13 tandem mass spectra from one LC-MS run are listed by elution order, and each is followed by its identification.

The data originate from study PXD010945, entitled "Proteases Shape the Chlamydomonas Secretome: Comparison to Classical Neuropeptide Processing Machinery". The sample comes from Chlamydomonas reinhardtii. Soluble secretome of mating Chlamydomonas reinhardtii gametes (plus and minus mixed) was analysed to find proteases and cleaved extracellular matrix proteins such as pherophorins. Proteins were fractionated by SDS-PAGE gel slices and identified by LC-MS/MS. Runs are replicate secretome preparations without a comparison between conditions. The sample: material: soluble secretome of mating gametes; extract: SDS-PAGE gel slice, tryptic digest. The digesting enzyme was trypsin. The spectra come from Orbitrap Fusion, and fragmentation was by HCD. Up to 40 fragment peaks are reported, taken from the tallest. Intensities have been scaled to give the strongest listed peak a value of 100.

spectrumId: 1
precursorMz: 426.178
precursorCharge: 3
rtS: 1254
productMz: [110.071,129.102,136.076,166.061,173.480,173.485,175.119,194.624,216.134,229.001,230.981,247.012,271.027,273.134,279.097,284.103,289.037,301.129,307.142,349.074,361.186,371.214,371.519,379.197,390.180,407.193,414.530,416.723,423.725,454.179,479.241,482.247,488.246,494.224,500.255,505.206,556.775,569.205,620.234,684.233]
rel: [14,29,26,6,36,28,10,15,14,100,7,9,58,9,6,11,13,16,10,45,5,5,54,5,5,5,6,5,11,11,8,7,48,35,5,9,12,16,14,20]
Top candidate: SKYDVDDM[Oxidation]C[Carbamidomethyl]K [near certain, 99%]
Assigned peaks: 307.142: y(2), 454.179: y(3), 569.205: y(4), 684.233: y(5), 216.134: b(2), 379.197: b(3), 494.224: b(4), 129.102: y(1)-H2O, 390.180: y(3)-CH4SO, 505.206: y(4)-CH4SO, 620.234: y(5)-CH4SO, 361.186: b(3)-H2O, 136.076: Y immonium

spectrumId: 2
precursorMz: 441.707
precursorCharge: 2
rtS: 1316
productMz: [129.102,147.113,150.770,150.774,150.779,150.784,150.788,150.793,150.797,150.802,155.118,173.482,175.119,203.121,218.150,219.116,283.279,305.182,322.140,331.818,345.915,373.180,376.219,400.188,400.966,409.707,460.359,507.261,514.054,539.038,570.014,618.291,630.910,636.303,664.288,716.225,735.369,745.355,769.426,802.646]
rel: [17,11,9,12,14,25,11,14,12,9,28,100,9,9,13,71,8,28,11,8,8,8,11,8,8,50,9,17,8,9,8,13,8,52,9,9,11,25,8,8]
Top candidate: M[Oxidation]VEMASAK [near certain, 99%]
Assigned peaks: 147.113: y(1), 218.150: y(2), 305.182: y(3), 376.219: y(4), 507.261: y(5), 636.303: y(6), 735.369: y(7), 129.102: y(1)-H2O, 618.291: y(6)-H2O, 219.116: a(2), 409.707: p-CH4SO²⁺

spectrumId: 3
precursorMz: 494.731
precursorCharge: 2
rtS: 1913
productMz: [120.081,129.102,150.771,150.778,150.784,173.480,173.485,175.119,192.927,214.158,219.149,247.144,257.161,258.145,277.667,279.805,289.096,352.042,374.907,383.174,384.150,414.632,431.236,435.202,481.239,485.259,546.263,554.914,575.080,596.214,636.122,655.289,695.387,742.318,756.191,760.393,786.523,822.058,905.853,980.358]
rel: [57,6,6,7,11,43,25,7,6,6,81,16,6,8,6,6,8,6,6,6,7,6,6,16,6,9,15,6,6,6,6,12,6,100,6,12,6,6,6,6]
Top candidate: FVSGYC[Carbamidomethyl]QK [very likely, 90%]
Assigned peaks: 435.202: y(3), 655.289: y(5), 742.318: y(6), 247.144: b(2), 129.102: y(1)-H2O, 257.161: y(2)-H2O, 258.145: y(2)-NH3, 219.149: a(2), 289.096: internal C[Carbamidomethyl]Q, 120.081: F immonium

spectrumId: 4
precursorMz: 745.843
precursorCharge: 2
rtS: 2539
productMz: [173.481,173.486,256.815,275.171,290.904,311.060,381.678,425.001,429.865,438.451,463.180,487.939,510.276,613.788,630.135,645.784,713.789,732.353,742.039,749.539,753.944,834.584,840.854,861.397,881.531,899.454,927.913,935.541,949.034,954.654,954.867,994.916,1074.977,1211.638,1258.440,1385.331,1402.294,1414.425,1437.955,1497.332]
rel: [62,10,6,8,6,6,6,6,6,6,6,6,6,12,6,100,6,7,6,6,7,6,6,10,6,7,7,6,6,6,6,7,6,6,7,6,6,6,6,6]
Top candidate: SLPM[Oxidation]NAEQEAEAGK [very likely, 90%]
Assigned peaks: 275.171: y(3), 732.353: y(7), 861.397: y(8), 645.784: y(12)²⁺, 613.788: y(12)-CH4SO²⁺

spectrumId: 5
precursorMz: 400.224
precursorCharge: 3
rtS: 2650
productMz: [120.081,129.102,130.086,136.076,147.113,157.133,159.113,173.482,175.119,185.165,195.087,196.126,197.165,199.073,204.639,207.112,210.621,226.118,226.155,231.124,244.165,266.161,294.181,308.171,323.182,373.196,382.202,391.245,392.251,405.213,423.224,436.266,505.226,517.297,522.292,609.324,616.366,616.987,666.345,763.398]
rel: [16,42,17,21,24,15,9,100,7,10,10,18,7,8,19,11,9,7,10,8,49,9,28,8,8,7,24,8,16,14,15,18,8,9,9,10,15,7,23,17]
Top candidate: KHGIPGSVEFK [near certain, 99%]
Assigned peaks: 147.113: y(1), 294.181: y(2), 423.224: y(3), 522.292: y(4), 609.324: y(5), 666.345: y(6), 763.398: y(7), 382.202: y(7)²⁺, 266.161: b(2), 323.182: b(3), 436.266: b(4), 129.102: y(1)-H2O, 130.086: y(1)-NH3, 405.213: y(3)-H2O, 373.196: y(7)-H2O²⁺, 308.171: internal HGI, 120.081: F immonium

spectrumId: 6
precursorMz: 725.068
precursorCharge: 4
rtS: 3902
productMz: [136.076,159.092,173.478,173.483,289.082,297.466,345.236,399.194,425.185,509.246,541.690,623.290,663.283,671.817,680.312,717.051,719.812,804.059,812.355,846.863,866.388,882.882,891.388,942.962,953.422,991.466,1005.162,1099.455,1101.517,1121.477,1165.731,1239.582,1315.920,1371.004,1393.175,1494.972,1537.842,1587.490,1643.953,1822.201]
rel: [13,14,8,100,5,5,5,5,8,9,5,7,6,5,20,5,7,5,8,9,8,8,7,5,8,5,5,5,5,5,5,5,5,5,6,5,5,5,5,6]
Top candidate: IAAGHNHC[Carbamidomethyl]LAYDDQGSAYSWGNGGYGR [very likely, 90%]
Assigned peaks: 509.246: y(5), 623.290: y(6), 680.312: y(7), 866.388: y(8), 953.422: y(9), 719.812: b(13)²⁺, 812.355: b(15)²⁺, 891.388: b(17)²⁺, 663.283: y(7)-NH3, 425.185: y(8)-NH3²⁺, 1099.455: y(10)-NH3, 846.863: b(16)-H2O²⁺, 882.882: b(17)-NH3²⁺, 136.076: Y immonium, 159.092: W immonium

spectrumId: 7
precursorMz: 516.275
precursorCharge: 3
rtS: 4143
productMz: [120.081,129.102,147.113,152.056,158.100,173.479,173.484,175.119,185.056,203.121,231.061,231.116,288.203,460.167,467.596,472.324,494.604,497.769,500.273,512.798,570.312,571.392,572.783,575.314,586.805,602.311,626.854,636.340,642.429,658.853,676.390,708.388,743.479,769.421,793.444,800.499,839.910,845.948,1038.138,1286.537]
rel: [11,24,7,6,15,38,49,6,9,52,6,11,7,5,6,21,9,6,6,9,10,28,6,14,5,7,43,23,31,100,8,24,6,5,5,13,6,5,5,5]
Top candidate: MVIDRVPSVEM[Oxidation]VR [very likely, 90%]
Assigned peaks: 175.119: y(1), 602.311: y(10)²⁺, 658.853: y(11)²⁺, 708.388: y(12)²⁺, 231.116: b(2), 769.421: y(7)-CH4SO, 570.312: y(10)-CH4SO²⁺, 626.854: y(11)-CH4SO²⁺, 676.390: y(12)-CH4SO²⁺, 793.444: b(7)-H2O, 203.121: a(2)

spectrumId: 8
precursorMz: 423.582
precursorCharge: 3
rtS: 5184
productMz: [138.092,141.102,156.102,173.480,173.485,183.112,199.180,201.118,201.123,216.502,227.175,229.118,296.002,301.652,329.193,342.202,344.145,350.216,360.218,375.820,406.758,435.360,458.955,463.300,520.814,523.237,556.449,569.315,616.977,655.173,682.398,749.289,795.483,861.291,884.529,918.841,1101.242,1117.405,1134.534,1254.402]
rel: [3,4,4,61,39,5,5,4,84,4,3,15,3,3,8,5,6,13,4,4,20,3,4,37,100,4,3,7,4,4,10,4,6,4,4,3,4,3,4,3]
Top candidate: DLDLLLTRPGR [near certain, 99%]
Assigned peaks: 329.193: y(3), 350.216: y(6)²⁺, 406.758: y(7)²⁺, 463.300: y(8)²⁺, 520.814: y(9)²⁺, 229.118: b(2), 344.145: b(3), 569.315: y(5)-NH3, 682.398: y(6)-NH3, 795.483: y(7)-NH3, 201.123: a(2), 199.180: internal LL-CO, 227.175: internal LL, 342.202: internal LDL

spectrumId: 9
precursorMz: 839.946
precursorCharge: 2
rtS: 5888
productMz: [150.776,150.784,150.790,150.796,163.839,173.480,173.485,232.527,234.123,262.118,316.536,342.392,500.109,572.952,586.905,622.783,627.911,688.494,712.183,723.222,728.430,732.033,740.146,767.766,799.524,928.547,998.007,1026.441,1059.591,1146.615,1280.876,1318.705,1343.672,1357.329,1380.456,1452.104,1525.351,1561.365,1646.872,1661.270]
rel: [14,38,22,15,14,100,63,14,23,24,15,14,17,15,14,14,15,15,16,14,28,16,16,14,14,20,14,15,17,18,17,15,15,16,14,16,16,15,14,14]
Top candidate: NFVTASMTVGPASGVLK [very likely, 90%]
Assigned peaks: 728.430: y(8), 928.547: y(10), 1059.591: y(11), 1146.615: y(12), 1318.705: y(14), 262.118: b(2), 234.123: a(2)

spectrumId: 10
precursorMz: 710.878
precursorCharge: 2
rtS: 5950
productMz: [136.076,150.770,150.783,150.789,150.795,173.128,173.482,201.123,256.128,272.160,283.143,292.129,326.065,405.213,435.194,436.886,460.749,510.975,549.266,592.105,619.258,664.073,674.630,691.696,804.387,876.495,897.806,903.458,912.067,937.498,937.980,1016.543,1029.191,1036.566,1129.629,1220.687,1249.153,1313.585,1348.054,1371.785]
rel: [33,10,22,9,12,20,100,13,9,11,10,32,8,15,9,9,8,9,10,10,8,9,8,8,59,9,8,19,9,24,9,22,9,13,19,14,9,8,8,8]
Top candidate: YQLLVPASWESK [very likely, 90%]
Assigned peaks: 549.266: y(4), 804.387: y(7), 903.458: y(8), 1016.543: y(9), 1129.629: y(10), 292.129: b(2), 405.213: b(3), 256.128: internal PAS, 136.076: Y immonium

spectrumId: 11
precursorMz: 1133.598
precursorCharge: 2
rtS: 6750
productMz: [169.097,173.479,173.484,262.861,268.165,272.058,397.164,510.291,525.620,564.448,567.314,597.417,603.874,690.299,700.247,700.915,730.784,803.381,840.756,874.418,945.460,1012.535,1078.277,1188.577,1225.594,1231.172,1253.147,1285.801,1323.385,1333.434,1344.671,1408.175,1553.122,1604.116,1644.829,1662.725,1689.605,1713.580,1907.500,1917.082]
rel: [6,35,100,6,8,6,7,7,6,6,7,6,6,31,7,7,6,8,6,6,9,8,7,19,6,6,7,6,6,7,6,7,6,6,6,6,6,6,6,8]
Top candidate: ELPAVLGLEGVGSVAALGPGC[Carbamidomethyl]SGR [very likely, 90%]
Assigned peaks: 690.299: y(7), 803.381: y(8), 874.418: y(9), 945.460: y(10), 1188.577: y(13), 1344.671: y(15), 1012.535: y(22)²⁺, 510.291: b(5), 268.165: internal PAV

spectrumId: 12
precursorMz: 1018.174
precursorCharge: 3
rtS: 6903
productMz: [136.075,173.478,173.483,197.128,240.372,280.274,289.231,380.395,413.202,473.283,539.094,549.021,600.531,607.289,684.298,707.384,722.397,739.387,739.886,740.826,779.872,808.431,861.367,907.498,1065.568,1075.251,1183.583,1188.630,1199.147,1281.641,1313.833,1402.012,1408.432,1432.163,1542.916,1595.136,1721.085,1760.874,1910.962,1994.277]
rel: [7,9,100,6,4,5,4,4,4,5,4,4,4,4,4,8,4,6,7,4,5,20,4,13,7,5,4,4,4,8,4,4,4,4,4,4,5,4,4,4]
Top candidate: YVSGSFQGPFLAGYTPVTDSAVTSFGLQR [very likely, 90%]
Assigned peaks: 473.283: y(4), 707.384: y(6), 808.431: y(7), 907.498: y(8), 1065.568: y(10), 1281.641: y(12), 739.387: y(14)²⁺, 1183.583: b(11), 413.202: internal PVTD, 136.075: Y immonium, 739.886: y(14)²⁺ isotope

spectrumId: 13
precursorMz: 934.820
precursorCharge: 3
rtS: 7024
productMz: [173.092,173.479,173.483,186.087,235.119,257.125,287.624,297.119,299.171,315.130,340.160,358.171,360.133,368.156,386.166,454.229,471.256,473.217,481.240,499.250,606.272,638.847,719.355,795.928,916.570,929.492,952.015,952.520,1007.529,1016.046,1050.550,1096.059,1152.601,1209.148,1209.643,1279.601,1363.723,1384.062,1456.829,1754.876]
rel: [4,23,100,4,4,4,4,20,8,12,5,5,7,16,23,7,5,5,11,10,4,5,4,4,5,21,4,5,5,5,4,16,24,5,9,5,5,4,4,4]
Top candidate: EANAIIC[Carbamidomethyl]QALQNISPHIPIISEENK [near certain, 99%]
Assigned peaks: 606.272: y(5), 719.355: y(6), 929.492: y(8), 638.847: y(11)²⁺, 1363.723: y(12), 795.928: y(14)²⁺, 952.015: y(17)²⁺, 1016.046: y(18)²⁺, 1096.059: y(19)²⁺, 1152.601: y(20)²⁺, 1209.148: y(21)²⁺, 315.130: b(3), 386.166: b(4), 499.250: b(5), 1007.529: y(18)-NH3²⁺, 297.119: b(3)-H2O, 368.156: b(4)-H2O, 481.240: b(5)-H2O, 173.092: a(2), 358.171: a(4), 471.256: a(5), 186.087: internal AN, 235.119: internal PH, 257.125: internal ANA, 299.171: internal NAI, 360.133: internal C[Carbamidomethyl]QA, 473.217: internal IC[Carbamidomethyl]QA, 952.520: y(17)²⁺ isotope, 1209.643: y(21)²⁺ isotope